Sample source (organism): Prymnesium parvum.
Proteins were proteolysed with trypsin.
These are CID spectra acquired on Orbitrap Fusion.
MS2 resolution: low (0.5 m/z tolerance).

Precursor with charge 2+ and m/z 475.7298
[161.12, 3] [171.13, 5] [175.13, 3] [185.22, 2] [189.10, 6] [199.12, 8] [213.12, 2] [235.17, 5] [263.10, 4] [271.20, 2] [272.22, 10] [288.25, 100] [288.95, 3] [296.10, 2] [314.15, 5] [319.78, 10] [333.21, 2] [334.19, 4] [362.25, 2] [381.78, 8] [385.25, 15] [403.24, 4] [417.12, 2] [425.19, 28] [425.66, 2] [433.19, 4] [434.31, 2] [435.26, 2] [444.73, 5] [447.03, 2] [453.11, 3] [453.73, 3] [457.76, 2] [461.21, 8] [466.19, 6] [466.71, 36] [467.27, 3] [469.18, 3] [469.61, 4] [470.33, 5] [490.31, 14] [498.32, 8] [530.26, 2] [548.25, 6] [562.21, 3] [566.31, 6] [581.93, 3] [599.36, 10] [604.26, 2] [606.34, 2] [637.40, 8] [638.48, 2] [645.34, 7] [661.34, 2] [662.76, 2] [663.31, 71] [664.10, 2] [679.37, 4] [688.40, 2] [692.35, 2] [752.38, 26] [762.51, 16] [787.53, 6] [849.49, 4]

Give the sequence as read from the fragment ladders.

In neutral form, the 2+ precursor at m/z 475.7298 has a mass of 949.445 Da.

y series, read from the C-terminus, beginning at water plus a proton (19.018):
y1 175.13: +156.11 = R
y2 288.25: +113.12 = L/I
y3 403.24: +114.99 = D
y4 490.31: +87.07 = S
y5 637.40: +147.09 = F
y6 752.38: +114.98 = D
y7 849.49: +97.11 = P
The whole peptide (MH+) lies 100.96 above the last y ion, matching T

Series: b; read from: N-terminus; start: a proton (1.007):
b2 199.12: +198.11 = tentatively P + T, or V + V, order unknown
b3 314.15: +115.03 = D
b4 461.21: +147.06 = F
b5 548.25: +87.04 = S
b6 663.31: +115.06 = D
From the last b ion to the whole peptide (MH+, less water): 269.13 = tentatively L/I + R, order unknown

This spectrum was matched to TPDFSDLR, which has a computed mass of 949.451 Da. Caveat: nothing in these steps tells L from I.

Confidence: near certain, 99%
Ion assignments:
171.13 → a2
175.13 → y1
199.12 → b2
271.20 → y2-NH3
288.25 → y2
314.15 → b3
385.25 → y3-H2O
403.24 → y3
425.19 → y7++
433.19 → a4
461.21 → b4
466.71 → p-H2O++
490.31 → y4
530.26 → b5-H2O
548.25 → b5
637.40 → y5
638.48 → y5 M+1
645.34 → b6-H2O
663.31 → b6
752.38 → y6
849.49 → y7